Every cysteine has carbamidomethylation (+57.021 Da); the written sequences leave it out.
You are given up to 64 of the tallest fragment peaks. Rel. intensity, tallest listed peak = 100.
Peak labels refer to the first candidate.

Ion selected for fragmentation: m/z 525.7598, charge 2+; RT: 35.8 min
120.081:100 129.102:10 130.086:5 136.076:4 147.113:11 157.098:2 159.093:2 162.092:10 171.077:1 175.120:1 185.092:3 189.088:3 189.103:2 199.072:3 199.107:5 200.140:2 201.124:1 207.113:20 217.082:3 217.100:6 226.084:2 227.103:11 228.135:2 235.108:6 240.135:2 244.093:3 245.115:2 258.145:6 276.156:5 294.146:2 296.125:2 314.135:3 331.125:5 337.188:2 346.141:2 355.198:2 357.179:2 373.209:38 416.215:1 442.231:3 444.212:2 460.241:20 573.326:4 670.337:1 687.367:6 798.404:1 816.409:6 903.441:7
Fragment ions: y1+ +K (147.113); y2+ +E (276.156); y3+ +P (373.209); y4+ +S (460.241); y5+ +I (573.326); y6+ +N (687.367); y7+ +E (816.409); y8+ +S (903.441); b2+ +FS (235.108); y1-H2O+ (129.102); y1-NH3+ (130.086); y2-H2O+ (258.145); y3-H2O+ (355.198); y4-H2O+ (442.231); y6-NH3+ (670.337); y7-H2O+ (798.404); b2-H2O+ (217.100); b3-H2O+ (346.141); a2+ (207.113); internal SP-CO (157.098); internal SP (185.092); internal SE-CO (189.088); internal SE-H2O (199.072); internal PE-CO (199.107); internal NI-CO (200.140); internal IS (201.124); internal SE (217.082); internal EN-H2O (226.084); internal PE (227.103); internal NI (228.135); internal EN (244.093); internal SPE-H2O (296.125); internal SPE (314.135); internal SEN (331.125); internal ENI (357.179); internal SENI (444.212); immonium F (120.081)
Proposed peptide: FSENISPEK
Confidence in the match: confident
Modifications: none; Formula: C46H71N11O17; Theoretical neutral mass: 1049.5029 Da; Mass error: +2.0 ppm; Matched intensity: 91%; Bonds covered: 8 of 8; Taxon: Treponema denticola; Measured neutral mass: 1049.505 Da; Residues the ladder does not order: none

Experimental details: Sample origin: Treponema denticola ATCC 35405. The sample: strain: ATCC 35405. Digestion: trypsin. Setup: Q Exactive, HCD.